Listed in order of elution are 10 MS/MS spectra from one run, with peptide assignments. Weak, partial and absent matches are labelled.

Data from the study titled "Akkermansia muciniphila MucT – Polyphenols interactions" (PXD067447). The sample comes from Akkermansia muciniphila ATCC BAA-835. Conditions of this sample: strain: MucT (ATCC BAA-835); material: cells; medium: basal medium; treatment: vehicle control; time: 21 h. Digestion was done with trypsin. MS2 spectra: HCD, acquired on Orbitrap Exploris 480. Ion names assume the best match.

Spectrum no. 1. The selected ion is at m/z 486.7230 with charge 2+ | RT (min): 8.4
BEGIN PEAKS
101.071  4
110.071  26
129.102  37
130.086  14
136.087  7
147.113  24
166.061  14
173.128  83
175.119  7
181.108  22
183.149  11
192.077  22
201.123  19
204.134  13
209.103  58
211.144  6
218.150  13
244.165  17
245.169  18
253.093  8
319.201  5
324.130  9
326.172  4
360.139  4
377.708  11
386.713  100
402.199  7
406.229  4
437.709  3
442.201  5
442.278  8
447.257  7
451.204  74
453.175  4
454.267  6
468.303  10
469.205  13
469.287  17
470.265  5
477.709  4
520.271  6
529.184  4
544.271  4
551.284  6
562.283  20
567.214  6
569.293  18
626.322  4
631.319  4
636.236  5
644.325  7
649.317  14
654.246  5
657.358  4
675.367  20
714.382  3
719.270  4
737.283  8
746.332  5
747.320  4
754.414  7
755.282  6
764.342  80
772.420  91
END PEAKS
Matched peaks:
110.071: Imm-H
129.102: y1-18
130.086: y1-17
147.113: y1
181.108: a2
201.123: y2-17
209.103: b2
218.150: y2
319.201: y3
324.130: b3
406.229: y4
442.201: y8-18^2
451.204: y8^2
453.175: b4
520.271: y5
567.214: b5
636.236: b6-18
649.317: y6
654.246: b6
737.283: b7-18
746.332: y7-18
747.320: y7-17
764.342: y7
Sequence: AHDENSTAK
Estimated confidence: confident

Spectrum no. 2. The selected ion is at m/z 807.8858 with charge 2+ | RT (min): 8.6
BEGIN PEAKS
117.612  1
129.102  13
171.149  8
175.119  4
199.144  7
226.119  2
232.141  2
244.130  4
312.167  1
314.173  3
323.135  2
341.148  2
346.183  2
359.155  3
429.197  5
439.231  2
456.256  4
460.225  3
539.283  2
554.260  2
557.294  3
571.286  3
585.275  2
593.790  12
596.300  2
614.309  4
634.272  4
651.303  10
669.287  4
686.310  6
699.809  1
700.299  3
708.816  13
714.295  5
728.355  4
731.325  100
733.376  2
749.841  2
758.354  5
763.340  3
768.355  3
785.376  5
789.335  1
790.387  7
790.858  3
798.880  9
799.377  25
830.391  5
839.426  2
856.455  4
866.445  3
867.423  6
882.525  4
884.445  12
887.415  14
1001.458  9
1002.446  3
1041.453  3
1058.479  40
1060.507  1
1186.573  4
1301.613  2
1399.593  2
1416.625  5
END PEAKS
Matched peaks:
171.149: a2
175.119: y1
199.144: b2
232.141: y2
244.130: internal-DK
314.173: b3
346.183: y3
359.155: internal-DDK
429.197: b4
460.225: y4
539.283: b5-18
557.294: b5
585.275: y11-17^2
593.790: y11^2
596.300: b6-18
614.309: b6
634.272: y5
651.303: y12^2
699.809: y13-18^2
700.299: y13-17^2
708.816: y13^2
714.295: y6-17
728.355: b7
731.325: y6
749.841: y14-17^2
758.354: y14^2
768.355: b8-17
785.376: b8
798.880: prec-18^2
799.377: prec-17^2
830.391: y7
856.455: a9
867.423: b9-17
884.445: b9
887.415: y8
1001.458: y9
1041.453: y10-17
1058.479: y10
1186.573: y11
1399.593: y13-17
1416.625: y13
Sequence: VVDDKGNGVPC(pam)NNGR
Estimated confidence: probable

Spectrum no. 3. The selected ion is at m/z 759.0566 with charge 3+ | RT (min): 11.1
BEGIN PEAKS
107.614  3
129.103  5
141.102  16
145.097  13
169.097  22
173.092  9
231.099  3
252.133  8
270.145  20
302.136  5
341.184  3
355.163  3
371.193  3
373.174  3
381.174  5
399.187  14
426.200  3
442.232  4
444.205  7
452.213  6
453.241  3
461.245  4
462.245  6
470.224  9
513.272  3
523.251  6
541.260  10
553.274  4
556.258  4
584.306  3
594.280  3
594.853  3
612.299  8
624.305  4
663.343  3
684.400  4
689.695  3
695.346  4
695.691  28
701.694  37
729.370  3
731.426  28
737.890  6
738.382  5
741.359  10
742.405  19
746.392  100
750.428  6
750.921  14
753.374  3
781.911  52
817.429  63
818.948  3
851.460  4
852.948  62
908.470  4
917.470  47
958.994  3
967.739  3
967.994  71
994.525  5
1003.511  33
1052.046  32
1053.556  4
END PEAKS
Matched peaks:
141.102: internal-AP-28
145.097: a2
169.097: internal-AP
173.092: b2
231.099: internal-TE
252.133: b3-18
270.145: b3
302.136: internal-ATE
341.184: b4
373.174: internal-ATEA
399.187: internal-PATE
442.232: b5
470.224: internal-PATEA
541.260: internal-PATEAA
624.305: b7-18
701.694: y22^3
746.392: y15^2
753.374: prec-17^3
781.911: y16^2
817.429: y17^2
852.948: y18^2
908.470: y19-18^2
917.470: y19^2
958.994: y20-18^2
967.994: y20^2
1003.511: y21^2
1052.046: y22^2
Sequence: TAPATEAAAPAQAQQPATGGRGPR
Estimated confidence: probable

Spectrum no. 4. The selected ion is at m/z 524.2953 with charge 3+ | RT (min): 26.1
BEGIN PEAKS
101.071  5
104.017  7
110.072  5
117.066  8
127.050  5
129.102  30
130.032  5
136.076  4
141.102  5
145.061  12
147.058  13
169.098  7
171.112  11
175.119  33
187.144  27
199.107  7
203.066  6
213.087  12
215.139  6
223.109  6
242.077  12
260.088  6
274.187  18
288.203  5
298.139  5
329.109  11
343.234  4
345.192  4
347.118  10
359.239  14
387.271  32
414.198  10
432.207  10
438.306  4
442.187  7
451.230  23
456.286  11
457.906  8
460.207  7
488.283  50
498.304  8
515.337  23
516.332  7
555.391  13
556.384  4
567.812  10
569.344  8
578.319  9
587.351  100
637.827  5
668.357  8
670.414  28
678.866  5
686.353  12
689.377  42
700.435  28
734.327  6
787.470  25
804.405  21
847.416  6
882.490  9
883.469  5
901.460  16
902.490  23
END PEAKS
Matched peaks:
101.071: Imm-Q
175.119: y1
187.144: a2
215.139: b2
274.187: y2
343.234: b3
345.192: y5^2
387.271: y3
438.306: b4-18
451.230: y7^2
456.286: internal-KLVD
498.304: y4-17
555.391: b5
670.414: b6
678.866: y11^2
689.377: y5
804.405: y6
882.490: b8
901.460: y7
Sequence: TLKLVDPDC(pam)QLVR
Estimated confidence: likely

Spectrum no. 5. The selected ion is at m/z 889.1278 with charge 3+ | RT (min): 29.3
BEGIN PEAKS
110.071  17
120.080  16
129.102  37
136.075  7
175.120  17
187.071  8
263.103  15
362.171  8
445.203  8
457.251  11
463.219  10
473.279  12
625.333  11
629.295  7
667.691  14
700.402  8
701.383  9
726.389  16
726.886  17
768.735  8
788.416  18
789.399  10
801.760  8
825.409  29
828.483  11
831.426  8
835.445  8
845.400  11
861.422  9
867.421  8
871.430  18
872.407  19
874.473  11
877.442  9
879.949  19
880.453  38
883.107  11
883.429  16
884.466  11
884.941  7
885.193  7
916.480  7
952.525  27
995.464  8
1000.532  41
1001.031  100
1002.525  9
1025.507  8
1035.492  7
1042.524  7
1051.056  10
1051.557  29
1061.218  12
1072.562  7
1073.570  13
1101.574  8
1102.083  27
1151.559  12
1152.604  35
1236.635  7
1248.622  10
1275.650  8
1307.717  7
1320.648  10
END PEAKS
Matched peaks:
120.080: Imm-F
175.120: y1
263.103: b2
362.171: b3
445.203: b4-18
463.219: b4
473.279: y5
700.402: y7
831.426: y15^2
861.422: b16^2
872.407: b9-18
883.107: prec-17^3
916.480: y17^2
1000.532: y19^2
1001.031: y19^2 iso1
1042.524: y20-17^2
1051.056: y20^2
1051.557: y20^2 iso1
1072.562: y10
1073.570: y10 iso1
1101.574: y21^2
1102.083: y21^2 iso1
1236.635: b24-18^2
Sequence: FDVTTTPAGLKADFQEDKQVAVAGR isolated at M+1
Estimated confidence: confident

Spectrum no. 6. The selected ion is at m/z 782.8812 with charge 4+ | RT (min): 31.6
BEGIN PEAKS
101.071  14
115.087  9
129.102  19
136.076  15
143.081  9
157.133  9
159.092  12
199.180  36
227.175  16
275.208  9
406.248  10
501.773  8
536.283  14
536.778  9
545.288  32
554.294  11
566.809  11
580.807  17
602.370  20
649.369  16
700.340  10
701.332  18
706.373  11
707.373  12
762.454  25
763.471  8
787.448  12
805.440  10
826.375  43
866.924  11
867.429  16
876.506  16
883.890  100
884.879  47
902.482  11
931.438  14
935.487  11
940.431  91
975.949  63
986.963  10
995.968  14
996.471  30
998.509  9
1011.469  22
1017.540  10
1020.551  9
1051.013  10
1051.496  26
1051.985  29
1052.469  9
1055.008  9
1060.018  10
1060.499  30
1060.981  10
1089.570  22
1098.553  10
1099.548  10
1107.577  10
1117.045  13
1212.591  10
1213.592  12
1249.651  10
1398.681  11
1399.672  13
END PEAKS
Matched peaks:
101.071: Imm-Q
115.087: internal-AA-28
129.102: y1-18
143.081: internal-AA
199.180: internal-II-28
227.175: internal-II
275.208: y2
406.248: y3
501.773: b10-18^2
536.283: b5
545.288: b11-18^2
554.294: b11^2
580.807: b12-18^2
602.370: y5
649.369: b6
762.454: b7
787.448: y7
826.375: y16^2
883.890: y17^2
902.482: y8
940.431: y18^2
975.949: y19^2
1011.469: y20^2
1020.551: b10
1089.570: b11-18
1107.577: b11
1249.651: b13
Sequence: DGIIHLINSGSAALDGCM(ox)ACT(-h2o)GKDGQPVMKK
Estimated confidence: likely

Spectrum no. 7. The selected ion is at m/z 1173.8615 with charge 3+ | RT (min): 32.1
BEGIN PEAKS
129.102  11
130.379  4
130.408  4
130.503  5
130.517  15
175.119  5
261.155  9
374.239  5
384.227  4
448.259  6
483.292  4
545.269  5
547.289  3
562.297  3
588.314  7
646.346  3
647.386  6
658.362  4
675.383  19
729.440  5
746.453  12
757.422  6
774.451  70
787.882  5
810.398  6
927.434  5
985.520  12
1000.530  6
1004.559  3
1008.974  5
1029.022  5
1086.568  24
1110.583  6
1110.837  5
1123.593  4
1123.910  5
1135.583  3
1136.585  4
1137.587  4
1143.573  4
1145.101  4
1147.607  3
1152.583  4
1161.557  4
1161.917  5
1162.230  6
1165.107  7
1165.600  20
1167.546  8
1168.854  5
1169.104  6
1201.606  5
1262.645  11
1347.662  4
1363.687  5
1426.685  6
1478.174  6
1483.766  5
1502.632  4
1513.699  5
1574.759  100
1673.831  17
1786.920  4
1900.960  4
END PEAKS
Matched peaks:
129.102: y1-18
261.155: y3
374.239: y4
588.314: y12^2
810.398: y18^2
927.434: y20^2
1004.559: y10
1008.974: y21^2
1110.837: y34^3
1347.662: y27^2
1426.685: y29^2
1478.174: y30^2
1502.632: b15
1513.699: y31^2
Sequence: STNSCACSASTDKFVYSFGGGSADGNGSMKNLLGGK isolated at M+1
Estimated confidence: probable

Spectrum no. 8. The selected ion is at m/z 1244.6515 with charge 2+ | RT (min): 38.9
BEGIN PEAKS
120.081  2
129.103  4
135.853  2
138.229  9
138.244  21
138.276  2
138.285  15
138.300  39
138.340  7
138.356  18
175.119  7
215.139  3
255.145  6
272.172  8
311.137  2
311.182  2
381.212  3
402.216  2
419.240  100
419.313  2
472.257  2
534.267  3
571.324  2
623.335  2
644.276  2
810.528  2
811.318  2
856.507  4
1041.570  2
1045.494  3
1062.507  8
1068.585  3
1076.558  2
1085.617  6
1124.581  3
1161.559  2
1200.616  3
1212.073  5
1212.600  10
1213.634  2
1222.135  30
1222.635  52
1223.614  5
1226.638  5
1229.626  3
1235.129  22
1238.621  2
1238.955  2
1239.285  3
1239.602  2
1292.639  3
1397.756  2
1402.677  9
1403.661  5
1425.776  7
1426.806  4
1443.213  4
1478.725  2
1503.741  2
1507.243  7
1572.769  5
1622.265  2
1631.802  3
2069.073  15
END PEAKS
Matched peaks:
120.081: Imm-F
175.119: y1
215.139: b2
255.145: y2-17
272.172: y2
402.216: y3-17
419.240: y3
534.267: y4
856.507: b7
1062.507: y10
1068.585: b9-17
1085.617: b9
1161.559: y11
1235.129: prec-18^2
1402.677: y14
1425.776: b13
1503.741: y15
1631.802: y16
2069.073: b20
Sequence: TLLQMLRQTPGSVPCGTAVDFPR isolated at M+1
Estimated confidence: probable

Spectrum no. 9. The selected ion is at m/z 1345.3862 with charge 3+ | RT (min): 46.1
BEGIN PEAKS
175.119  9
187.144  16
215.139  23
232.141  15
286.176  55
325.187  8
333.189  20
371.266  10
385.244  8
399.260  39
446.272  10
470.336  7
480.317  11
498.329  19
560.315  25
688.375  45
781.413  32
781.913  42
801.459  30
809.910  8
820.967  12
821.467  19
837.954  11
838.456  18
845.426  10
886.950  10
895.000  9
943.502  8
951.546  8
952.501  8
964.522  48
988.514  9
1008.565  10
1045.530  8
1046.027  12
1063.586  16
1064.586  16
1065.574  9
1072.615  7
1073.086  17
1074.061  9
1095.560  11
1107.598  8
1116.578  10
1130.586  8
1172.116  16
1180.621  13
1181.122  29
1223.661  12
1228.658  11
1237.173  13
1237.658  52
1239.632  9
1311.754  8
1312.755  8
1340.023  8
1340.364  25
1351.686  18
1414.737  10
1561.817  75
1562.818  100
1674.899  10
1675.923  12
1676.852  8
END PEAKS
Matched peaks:
175.119: y1
187.144: a2
215.139: b2
232.141: y2
286.176: b3
325.187: internal-PLN
333.189: y3
371.266: a4
399.260: b4
446.272: y4
470.336: a5
480.317: b5-18
498.329: b5
560.315: y5
688.375: y6
781.413: y13^2
781.913: y13^2 iso1
801.459: y7
820.967: b16^2
821.467: b16^2 iso1
837.954: y14^2
838.456: y14^2 iso1
964.522: y8
1063.586: y9
1064.586: y9 iso1
1172.116: b22-17^2
1180.621: b22^2
1181.122: b22^2 iso1
1228.658: b23-17^2
1237.173: b23^2
1311.754: b13
1312.755: b13 iso1
1351.686: y11
1561.817: y13
1562.818: y13 iso1
1674.899: y14
Sequence: TLALVGKNSKGELTLDFINESELPLNC(pam)VYIQNLTGR
Estimated confidence: likely

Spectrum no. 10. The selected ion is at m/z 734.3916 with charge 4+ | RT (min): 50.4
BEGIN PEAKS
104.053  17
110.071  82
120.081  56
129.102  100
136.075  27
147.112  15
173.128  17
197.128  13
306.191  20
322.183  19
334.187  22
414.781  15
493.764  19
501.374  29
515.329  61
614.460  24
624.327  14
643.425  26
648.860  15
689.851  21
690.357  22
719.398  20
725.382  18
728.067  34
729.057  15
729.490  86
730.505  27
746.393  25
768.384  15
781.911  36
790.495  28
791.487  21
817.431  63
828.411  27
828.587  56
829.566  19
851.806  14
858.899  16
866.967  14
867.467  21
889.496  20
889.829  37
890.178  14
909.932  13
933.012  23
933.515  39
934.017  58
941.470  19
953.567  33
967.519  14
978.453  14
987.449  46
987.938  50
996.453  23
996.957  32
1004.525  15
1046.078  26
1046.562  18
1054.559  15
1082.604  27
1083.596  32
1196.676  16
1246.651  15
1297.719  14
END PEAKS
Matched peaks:
104.053: Imm-M
110.071: Imm-H
129.102: y1-18
147.112: y1
322.183: b3
414.781: y7^2
501.374: y4
614.460: y5
729.490: y6
768.384: b7
858.899: b15^2
987.449: b18-18^2
987.938: b18-17^2
996.453: b18^2
996.957: b18^2 iso1
Sequence: IAHM(ox)GELTMNDMRSITSSIVDILKLK isolated at M+2
Estimated confidence: possible
Other contenders: IAHMGELTM(ox)NDMRSITSSIVDILKLK isolated at M+2 (unlikely); IAHMGELTMNDM(ox)RSITSSIVDILKLK isolated at M+2 (unlikely)
The doubt is over which residue is modified.